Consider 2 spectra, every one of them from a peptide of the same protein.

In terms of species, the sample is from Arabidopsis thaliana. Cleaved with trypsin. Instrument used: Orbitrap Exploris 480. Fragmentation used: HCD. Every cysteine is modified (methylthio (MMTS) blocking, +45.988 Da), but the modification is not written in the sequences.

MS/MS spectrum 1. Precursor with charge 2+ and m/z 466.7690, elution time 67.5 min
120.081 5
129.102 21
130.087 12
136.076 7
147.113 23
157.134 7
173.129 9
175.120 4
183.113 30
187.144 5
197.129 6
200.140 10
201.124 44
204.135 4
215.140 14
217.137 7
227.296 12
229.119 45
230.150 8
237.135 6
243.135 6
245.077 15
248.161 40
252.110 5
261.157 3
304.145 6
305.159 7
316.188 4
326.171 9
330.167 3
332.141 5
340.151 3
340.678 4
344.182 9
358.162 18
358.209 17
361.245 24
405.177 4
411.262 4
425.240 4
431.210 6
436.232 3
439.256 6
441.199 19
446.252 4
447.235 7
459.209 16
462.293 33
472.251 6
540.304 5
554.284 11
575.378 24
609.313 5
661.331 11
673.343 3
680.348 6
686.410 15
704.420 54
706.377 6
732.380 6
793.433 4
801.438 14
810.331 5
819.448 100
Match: LDELTLTK [high]
Annotation: y1 (147.11); y2 (248.16); y3 (361.25); y4 (462.29); y5 (575.38); y6 (704.42); y7 (819.45); b2 (229.12); b3 (358.16); y1-H2O (129.10); y1-NH3 (130.09); y2-H2O (230.15); y6-H2O (686.41); y7-H2O (801.44); b3-H2O (340.15); b5-H2O (554.28); a2 (201.12); a3 (330.17); internal LT-CO (187.14); internal LT-H2O (197.13); internal LT (215.14); internal EL (243.14); internal DE (245.08); internal TLT (316.19); internal ELT-H2O (326.17); internal ELT (344.18); internal DELT (459.21)

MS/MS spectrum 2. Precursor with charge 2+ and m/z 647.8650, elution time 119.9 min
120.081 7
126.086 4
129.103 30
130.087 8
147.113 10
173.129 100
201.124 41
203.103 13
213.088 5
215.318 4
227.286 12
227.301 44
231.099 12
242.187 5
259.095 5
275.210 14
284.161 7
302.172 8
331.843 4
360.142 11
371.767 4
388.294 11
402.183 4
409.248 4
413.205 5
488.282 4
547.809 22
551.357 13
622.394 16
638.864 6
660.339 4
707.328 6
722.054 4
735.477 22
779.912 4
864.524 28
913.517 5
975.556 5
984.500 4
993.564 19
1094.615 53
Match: SLTEELAYLKK [high]
Annotation: y1 (147.11); y2 (275.21); y3 (388.29); y4 (551.36); y5 (622.39); y6 (735.48); y7 (864.52); y8 (993.56); y9 (1094.62); y9++ (547.81); b2 (201.12); b3 (302.17); y1-H2O (129.10); y1-NH3 (130.09); y8-H2O (975.56); y8-H2O++ (488.28); b3-H2O (284.16); b4-H2O (413.21); a2 (173.13); prec-H2O++ (638.86); internal TE-CO (203.10); internal TE-H2O (213.09); internal TE (231.10); internal LK (242.19); internal EE (259.10); internal TEE (360.14)

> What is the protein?
Keratin, type I cytoskeletal 10 (KRT10, P13645, Homo sapiens).

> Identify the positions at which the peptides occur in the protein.
LDELTLTK (259-266), SLTEELAYLKK (275-285).

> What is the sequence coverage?
19 of 584 amino acid residues (3%).